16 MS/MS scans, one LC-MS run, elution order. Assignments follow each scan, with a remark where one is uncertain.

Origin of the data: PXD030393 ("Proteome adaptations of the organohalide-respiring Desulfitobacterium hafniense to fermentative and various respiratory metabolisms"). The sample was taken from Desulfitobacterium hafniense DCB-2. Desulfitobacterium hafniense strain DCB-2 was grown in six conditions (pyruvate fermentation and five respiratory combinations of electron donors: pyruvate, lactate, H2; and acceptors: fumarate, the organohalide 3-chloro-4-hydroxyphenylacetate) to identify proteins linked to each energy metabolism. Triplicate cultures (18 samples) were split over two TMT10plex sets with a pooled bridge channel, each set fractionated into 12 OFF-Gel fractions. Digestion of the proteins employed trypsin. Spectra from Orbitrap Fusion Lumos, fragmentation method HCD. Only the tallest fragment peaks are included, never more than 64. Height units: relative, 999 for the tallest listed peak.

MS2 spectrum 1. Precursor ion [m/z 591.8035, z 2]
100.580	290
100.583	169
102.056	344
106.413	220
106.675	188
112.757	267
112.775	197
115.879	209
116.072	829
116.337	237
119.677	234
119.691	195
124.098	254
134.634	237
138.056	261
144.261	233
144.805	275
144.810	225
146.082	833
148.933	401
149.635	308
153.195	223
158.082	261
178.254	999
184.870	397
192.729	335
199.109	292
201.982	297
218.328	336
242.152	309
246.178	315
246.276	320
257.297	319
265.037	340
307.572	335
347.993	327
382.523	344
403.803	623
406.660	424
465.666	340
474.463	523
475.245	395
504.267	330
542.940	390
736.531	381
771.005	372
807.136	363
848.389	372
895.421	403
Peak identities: none made
Proposed sequence: unidentified

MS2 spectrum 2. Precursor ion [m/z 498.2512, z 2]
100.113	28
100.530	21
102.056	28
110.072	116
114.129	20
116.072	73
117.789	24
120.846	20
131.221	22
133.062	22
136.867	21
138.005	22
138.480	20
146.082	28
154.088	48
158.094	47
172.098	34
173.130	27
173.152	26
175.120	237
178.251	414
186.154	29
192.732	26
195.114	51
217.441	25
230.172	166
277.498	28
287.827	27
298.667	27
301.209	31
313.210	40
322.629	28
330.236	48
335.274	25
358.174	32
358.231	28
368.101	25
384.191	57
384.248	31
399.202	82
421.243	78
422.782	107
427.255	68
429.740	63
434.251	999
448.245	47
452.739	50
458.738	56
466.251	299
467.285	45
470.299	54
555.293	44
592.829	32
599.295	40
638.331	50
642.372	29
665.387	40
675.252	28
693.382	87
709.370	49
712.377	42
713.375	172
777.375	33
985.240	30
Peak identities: none made
Proposed sequence: unassigned

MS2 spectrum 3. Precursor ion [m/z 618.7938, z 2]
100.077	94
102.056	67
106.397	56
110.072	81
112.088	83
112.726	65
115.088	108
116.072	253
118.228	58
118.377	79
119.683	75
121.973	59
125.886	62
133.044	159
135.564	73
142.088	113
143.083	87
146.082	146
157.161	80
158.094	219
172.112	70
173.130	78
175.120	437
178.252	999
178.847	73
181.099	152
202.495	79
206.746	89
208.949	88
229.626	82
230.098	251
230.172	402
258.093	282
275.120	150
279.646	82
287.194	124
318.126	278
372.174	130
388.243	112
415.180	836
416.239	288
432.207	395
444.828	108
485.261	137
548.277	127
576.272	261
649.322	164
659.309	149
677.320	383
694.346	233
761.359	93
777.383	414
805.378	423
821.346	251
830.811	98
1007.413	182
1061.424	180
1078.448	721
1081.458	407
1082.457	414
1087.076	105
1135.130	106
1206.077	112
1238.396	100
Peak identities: y3-NH3 at 415.180 | y1 at 175.120 | b5 at 805.378 | a5 at 777.383 | tag ion at 230.172 | y3 at 432.207 | b4 at 677.320 | b2 at 416.239 | y2-NH3 at 318.126 | b3 at 576.272 | y6 at 821.346 | y1-NH3 at 158.094 | a4 at 649.322 | Imm-C(cam) at 133.044 | b4-H2O at 659.309 | a3 at 548.277 | b1 at 287.194 | a2 at 388.243 | Imm-R-NH3 at 112.088 | Imm-E at 102.056
Proposed sequence: (+229.16)-GEC(+57.02)TQPC(+57.02)R
Reliability: more likely than not, 80%
Alternatives: other [less likely, 20%]

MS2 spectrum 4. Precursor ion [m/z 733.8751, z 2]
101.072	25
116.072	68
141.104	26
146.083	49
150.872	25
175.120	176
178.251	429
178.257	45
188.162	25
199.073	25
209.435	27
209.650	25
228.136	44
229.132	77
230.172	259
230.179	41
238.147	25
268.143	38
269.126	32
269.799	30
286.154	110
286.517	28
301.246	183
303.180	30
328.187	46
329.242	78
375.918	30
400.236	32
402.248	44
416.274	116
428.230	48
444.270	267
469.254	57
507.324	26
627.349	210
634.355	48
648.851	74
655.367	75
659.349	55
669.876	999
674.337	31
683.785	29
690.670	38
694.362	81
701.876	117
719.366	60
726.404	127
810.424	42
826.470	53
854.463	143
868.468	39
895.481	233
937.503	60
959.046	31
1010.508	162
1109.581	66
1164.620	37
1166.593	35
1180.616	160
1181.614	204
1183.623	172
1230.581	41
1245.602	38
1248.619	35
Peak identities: b2 at 444.270 | tag ion at 230.172 | a1 at 301.246 | y1 at 175.120 | b6-CH4SO at 854.463 | b5-CH4SO at 726.404 | prec-CH4SO++ at 701.876 | a2 at 416.274 | y2-NH3 at 286.154 | b1 at 329.242 | b4-CH4SO at 655.367 | b4 at 719.366 | y3 at 402.248 | y2 at 303.180 | Imm-Q at 101.072
Proposed sequence: (+229.16)-VDM(+15.99)QAQM(+15.99)VQR
Reliability: more likely than not, 75%
Alternatives: other [less likely, 25%]

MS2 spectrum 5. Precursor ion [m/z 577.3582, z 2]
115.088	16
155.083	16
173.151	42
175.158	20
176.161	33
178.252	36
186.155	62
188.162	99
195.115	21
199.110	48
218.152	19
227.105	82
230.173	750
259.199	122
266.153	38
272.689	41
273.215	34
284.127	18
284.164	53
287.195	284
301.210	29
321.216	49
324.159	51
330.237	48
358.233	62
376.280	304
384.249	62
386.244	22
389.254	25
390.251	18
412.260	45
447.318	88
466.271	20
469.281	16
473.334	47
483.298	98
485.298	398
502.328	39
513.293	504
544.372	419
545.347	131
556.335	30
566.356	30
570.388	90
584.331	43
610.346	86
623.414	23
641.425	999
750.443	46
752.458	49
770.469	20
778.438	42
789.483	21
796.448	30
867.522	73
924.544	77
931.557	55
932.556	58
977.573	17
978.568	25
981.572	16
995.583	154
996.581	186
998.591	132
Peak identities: y4 at 641.425 | tag ion at 230.173 | b3 at 513.293 | y3 at 544.372 | a3 at 485.298 | y1 at 376.280 | b1 at 287.195 | a1 at 259.199 | y2 at 447.318 | b4 at 610.346 | int PE at 227.105 | y6 at 867.522 | b2 at 384.249 | int PEP at 324.159 | y4++ at 321.216 | y5-H2O at 752.458 | int PE-CO at 199.110 | a6 at 750.443 | b6 at 778.438 | int PPA at 266.153 | y4-H2O at 623.414 | int PP at 195.115 | y5 at 770.469
Proposed sequence: (+229.16)-GPEPPAK(+229.16)
Reliability: highly likely, 85%
Alternatives: other [less likely, 15%]
Molecular formula: C47[13C]8H90N10[15N]2O14 | Share of listed intensity explained: 69% | Stretches of unproven order: none

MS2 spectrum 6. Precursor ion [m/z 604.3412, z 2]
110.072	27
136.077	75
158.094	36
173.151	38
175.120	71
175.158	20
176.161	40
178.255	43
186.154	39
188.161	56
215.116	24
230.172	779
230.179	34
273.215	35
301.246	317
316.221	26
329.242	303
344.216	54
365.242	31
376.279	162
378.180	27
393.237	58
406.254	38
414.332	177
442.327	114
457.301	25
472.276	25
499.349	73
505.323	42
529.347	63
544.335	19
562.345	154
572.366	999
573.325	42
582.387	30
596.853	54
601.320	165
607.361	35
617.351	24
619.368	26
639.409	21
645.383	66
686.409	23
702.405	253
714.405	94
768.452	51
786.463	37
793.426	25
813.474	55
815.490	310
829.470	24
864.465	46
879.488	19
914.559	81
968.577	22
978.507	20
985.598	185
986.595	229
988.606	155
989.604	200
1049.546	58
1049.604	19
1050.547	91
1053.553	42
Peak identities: none made
Proposed sequence: none found

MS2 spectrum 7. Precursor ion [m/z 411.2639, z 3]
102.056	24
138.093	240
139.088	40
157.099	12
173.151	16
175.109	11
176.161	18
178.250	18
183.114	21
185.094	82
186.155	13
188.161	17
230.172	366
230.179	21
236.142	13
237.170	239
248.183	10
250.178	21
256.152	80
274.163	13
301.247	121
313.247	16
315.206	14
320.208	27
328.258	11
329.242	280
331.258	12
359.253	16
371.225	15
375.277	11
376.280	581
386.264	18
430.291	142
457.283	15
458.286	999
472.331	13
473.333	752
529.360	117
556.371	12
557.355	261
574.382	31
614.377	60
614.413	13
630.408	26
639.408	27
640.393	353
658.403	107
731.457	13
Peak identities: b2 at 458.286 | y2 at 473.333 | y1 at 376.280 | tag ion at 230.172 | b4-H2O at 640.393 | b1 at 329.242 | b3 at 557.355 | y2++ at 237.170 | a2 at 430.291 | a1 at 301.247 | a3 at 529.360 | b4 at 658.403 | y3 at 574.382 | a4 at 630.408 | Imm-E at 102.056 | y1-NH3 at 359.253 | y3-H2O at 556.371
Proposed sequence: (+229.16)-VEVTTPK(+229.16)
Reliability: almost certain, 99%
Molecular formula: C50[13C]8H100N10[15N]2O16 | Share of listed intensity explained: 83% | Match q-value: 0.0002 | Protein match: Flagellar biosynthesis protein FlhF (Dhaf_4133, B8FTQ0) | Location: 107-113 | Stretches of unproven order: none

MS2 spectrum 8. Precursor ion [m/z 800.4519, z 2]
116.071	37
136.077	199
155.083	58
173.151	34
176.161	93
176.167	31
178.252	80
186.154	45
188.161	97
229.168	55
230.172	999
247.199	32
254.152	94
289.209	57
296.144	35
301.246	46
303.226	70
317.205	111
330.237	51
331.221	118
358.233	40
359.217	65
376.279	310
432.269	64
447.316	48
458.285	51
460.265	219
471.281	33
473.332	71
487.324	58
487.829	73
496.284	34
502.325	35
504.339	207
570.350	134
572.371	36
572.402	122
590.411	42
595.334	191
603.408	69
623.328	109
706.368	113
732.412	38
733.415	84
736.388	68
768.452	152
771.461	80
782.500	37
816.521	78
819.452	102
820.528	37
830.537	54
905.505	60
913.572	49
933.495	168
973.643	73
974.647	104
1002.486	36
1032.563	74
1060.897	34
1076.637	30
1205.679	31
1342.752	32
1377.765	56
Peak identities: tag ion at 230.172 | y1 at 376.279 | b2 at 460.265 | y3 at 504.339 | Imm-Y at 136.077 | a3 at 595.334 | b6-CH4SO at 933.495 | prec-CH4SO++ at 768.452 | b1 at 331.221 | b4-CH4SO at 706.368 | b3 at 623.328 | b5-CH4SO at 819.452 | b7-CH4SO at 1032.563 | a1 at 303.226 | y4 at 603.408 | a2 at 432.269 | y6 at 830.537 | y7-CH4SO at 913.572 | y2 at 447.316 | y9-CH4SO at 1205.679 | y8-CH4SO at 1076.637
Proposed sequence: (+229.16)-TEYM(+15.99)LNVGAK(+229.16)
Reliability: highly likely, 95%
Molecular formula: C65[13C]8H120N14[15N]2O21S | Share of listed intensity explained: 57% | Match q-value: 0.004 | Protein match: Sigma54 specific transcriptional regulator, Fis family (Dhaf_2964, B8FYR4) | Location: 213-222 | Stretches of unproven order: L5-N6

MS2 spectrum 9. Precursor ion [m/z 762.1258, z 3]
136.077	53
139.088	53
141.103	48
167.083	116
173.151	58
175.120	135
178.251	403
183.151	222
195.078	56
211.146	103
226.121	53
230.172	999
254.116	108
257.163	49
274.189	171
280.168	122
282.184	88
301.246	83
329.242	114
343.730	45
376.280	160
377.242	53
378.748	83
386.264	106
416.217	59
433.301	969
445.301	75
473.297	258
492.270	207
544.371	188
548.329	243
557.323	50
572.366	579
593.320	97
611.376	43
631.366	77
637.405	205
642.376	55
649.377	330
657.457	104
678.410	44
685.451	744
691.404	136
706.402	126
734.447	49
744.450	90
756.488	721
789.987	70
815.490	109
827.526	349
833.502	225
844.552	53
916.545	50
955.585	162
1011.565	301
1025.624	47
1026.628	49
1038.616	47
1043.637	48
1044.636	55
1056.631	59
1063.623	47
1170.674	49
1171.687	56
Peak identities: tag ion at 230.172 | y9 at 1011.565 | b2 at 492.270 | b7++ at 637.405 | y2 at 274.189 | y1 at 175.120 | b4 at 706.402 | b3 at 593.320 | y12++ at 789.987 | b1 at 377.242 | b6 at 916.545 | y2-NH3 at 257.163 | a4 at 678.410
Proposed sequence: (+229.16)-FDTLPLK(+229.16)PQQAIAEVR
Reliability: highly likely, 90%
Molecular formula: C99[13C]8H176N24[15N]2O28 | Share of listed intensity explained: 23% | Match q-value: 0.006 | Protein match: Acetolactate synthase (Dhaf_1175, B8G118) | Location: 384-399 | Stretches of unproven order: P5-L6, P8-E14

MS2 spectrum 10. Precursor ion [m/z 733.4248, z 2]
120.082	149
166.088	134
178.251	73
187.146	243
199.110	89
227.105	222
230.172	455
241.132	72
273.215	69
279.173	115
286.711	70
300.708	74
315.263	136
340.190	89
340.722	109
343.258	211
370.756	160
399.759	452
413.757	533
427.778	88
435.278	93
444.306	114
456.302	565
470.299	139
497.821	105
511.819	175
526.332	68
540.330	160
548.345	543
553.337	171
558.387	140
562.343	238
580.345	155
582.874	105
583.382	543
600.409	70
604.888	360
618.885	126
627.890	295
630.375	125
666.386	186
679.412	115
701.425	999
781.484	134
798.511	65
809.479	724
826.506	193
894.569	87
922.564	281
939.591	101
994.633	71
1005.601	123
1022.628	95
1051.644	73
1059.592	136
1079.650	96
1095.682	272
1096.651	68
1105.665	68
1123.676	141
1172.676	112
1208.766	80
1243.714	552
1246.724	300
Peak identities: none made
Proposed sequence: none found

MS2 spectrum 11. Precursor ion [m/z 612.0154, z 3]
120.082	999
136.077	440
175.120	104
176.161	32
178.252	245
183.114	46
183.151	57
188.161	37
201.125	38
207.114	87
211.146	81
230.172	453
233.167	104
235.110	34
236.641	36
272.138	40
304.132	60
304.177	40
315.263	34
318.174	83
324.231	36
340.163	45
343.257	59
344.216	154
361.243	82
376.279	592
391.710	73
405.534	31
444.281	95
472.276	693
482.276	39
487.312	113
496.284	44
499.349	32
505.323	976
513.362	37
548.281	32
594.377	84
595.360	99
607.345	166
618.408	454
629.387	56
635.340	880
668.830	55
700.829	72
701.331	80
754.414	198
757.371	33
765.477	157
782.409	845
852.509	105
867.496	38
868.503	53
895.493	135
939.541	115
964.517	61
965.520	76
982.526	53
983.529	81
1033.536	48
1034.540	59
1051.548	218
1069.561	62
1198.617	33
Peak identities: Imm-F at 120.082 | y2 at 505.323 | b3 at 635.340 | b4 at 782.409 | b2 at 472.276 | y1 at 376.279 | y3 at 618.408 | tag ion at 230.172 | Imm-Y at 136.077 | b7-H2O at 1051.548 | a4 at 754.414 | a3 at 607.345 | y4 at 765.477 | b1 at 344.216 | b5 at 895.493 | y6 at 939.541 | y2-H2O at 487.312 | y5 at 852.509 | a2 at 444.281 | int SF-CO at 207.114 | b7 at 1069.561 | b6-H2O at 964.517 | b6 at 982.526 | int IS-H2O at 183.114 | a5 at 867.496 | int IS at 201.125 | int SF at 235.110 | b8-H2O at 1198.617
Proposed sequence: (+229.16)-NQYFISSFIEK(+229.16)
Reliability: almost certain, 99%
Molecular formula: C81[13C]8H134N16[15N]2O23 | Share of listed intensity explained: 78% | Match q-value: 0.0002 | Protein match: Uncharacterized protein (Dhaf_0629, B8FV49) | Location: 62-72 | Stretches of unproven order: none

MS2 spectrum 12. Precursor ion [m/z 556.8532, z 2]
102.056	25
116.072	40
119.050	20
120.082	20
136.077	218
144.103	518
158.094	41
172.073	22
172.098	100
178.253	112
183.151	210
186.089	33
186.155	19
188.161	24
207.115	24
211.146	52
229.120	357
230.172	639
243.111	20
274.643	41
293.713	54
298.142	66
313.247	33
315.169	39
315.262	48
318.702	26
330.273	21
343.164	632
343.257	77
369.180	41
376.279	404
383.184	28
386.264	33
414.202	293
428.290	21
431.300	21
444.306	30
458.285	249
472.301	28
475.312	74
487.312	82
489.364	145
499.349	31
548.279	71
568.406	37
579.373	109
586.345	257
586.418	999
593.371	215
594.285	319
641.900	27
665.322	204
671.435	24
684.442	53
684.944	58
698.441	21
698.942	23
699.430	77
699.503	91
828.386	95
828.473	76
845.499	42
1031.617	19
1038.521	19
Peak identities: none made
Proposed sequence: no confident match

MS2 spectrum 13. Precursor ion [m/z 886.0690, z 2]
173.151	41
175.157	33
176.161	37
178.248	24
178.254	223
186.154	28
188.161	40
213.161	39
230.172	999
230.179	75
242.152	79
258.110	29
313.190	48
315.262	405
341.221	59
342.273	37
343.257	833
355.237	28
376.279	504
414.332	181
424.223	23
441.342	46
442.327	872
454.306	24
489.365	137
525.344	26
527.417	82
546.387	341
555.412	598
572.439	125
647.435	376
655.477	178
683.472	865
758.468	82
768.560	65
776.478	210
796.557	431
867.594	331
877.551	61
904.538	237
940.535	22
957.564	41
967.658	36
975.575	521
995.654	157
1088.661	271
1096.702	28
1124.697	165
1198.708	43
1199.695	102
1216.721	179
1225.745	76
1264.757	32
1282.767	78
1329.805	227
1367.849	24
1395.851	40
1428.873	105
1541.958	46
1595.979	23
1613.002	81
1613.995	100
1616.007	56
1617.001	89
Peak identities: tag ion at 230.172 | b2 at 442.327 | b4 at 683.472 | b1 at 343.257 | b3 at 555.412 | y7 at 975.575 | y1 at 376.279 | b5 at 796.557 | a1 at 315.262 | y4 at 647.435 | y3 at 546.387 | b6 at 867.594 | y8 at 1088.661 | y6 at 904.538 | y10 at 1329.805 | y5 at 776.478 | a2 at 414.332 | y9 at 1216.721 | a4 at 655.477 | b8 at 1124.697 | b7 at 995.654 | y2 at 489.365 | y11 at 1428.873 | y9-NH3 at 1199.695 | a3 at 527.417 | y5-H2O at 758.468 | int LQ at 242.152 | b10 at 1282.767 | b9 at 1225.745 | a5 at 768.560 | prec-NH3++ at 877.551 | int VLQ at 341.221 | int QLA at 313.190 | y9-H2O at 1198.708 | y7-H2O at 957.564 | b11 at 1395.851 | int VL at 213.161 | a7 at 967.658 | b10-H2O at 1264.757 | int QE at 258.110 | int LQL at 355.237 | a8 at 1096.702 | int VLQL at 454.306
Proposed sequence: (+229.16)-LVLQLAQETGIK(+229.16)
Reliability: almost certain, 99%
Molecular formula: C75[13C]8H145N17[15N]2O22 | Share of listed intensity explained: 89% | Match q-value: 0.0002 | Protein match: Periplasmic solute binding protein (Dhaf_2998, B8FYU8) | Location: 282-293 | Stretches of unproven order: none

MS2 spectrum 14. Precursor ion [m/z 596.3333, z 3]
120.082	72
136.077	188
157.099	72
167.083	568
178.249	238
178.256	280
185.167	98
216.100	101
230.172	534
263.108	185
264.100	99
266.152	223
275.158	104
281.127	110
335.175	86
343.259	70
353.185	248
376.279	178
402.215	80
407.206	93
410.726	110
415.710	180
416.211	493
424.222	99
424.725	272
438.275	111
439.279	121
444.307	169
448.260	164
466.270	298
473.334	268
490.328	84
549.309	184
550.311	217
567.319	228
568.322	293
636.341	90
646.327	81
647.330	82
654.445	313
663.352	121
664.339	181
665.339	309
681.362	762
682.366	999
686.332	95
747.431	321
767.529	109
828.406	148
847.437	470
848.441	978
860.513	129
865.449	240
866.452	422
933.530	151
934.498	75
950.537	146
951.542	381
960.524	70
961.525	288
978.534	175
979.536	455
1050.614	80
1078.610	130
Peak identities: tag ion at 230.172 | b4 at 747.431 | Imm-Y at 136.077 | y8 at 828.406 | b5 at 860.513 | y6 at 686.332 | b2 at 490.328 | Imm-F at 120.082 | b1 at 343.259
Proposed sequence: (+229.16)-IFQELVAAGAGYYR
Reliability: about even, 55%
Alternatives: other [about even, 45%]

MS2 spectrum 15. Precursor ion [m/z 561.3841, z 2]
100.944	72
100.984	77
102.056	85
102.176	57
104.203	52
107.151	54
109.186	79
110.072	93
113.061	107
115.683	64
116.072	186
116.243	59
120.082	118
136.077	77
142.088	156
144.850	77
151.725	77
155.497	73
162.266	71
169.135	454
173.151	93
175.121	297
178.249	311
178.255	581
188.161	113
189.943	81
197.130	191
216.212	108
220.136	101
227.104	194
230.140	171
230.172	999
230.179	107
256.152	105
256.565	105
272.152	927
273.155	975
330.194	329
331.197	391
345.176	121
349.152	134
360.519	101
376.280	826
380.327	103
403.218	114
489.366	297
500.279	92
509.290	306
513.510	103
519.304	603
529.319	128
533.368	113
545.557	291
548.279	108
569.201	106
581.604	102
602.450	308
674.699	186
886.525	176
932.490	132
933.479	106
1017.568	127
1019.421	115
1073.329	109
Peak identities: none made
Proposed sequence: unassigned

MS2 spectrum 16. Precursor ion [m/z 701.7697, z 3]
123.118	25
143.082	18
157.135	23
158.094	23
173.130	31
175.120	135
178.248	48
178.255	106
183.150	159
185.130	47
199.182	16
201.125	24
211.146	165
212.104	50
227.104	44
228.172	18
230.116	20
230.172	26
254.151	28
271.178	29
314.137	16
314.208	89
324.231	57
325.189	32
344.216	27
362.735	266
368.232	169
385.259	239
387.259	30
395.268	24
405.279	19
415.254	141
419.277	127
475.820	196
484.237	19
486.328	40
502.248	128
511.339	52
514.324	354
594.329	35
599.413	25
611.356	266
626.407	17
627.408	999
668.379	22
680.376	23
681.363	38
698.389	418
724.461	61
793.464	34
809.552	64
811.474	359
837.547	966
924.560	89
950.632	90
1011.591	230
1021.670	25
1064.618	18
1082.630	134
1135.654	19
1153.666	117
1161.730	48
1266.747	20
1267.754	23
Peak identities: b4 at 627.408 | b6 at 837.547 | y6 at 698.389 | y7 at 811.474 | b3 at 514.324 | y5 at 611.356 | y3 at 385.259 | y9 at 1011.591 | y3-NH3 at 368.232 | int LP at 211.146 | int LP-CO at 183.150 | b2 at 415.254 | y1 at 175.120 | y10 at 1082.630 | y11 at 1153.666 | b7 at 950.632 | int SLL at 314.208 | y8 at 924.560 | a6 at 809.552 | b5 at 724.461 | int LPL at 324.231 | int AAS-H2O at 212.104 | b10-H2O at 1161.730 | int IA at 185.130 | int PE at 227.104 | a3 at 486.328 | y6-NH3 at 681.363 | y5-NH3 at 594.329 | y7-H2O at 793.464 | int SL-CO at 173.130 | a2 at 387.259 | y2-NH3 at 271.178 | b1 at 344.216 | tag ion at 230.172 | a4 at 599.413 | b8 at 1021.670 | int PLIA at 395.268 | int SL at 201.125 | y12 13C at 1267.754 | int IA-CO at 157.135 | y6-H2O at 680.376 | y1-NH3 at 158.094 | int AAS at 230.116 | y12 at 1266.747 | y11-H2O at 1135.654 | int AA at 143.082 | y10-H2O at 1064.618 | int SPE at 314.137
Proposed sequence: (+229.16)-NAVLPLIAASLLSPEPIR
Reliability: almost certain, 99%
Molecular formula: C94[13C]4H168N23[15N]O26 | Share of listed intensity explained: 84% | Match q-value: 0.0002 | Protein match: UDP-N-acetylglucosamine 1-carboxyvinyltransferase (murA, B8FZ31) | Location: 23-40 | Stretches of unproven order: P14-E15, P16-I17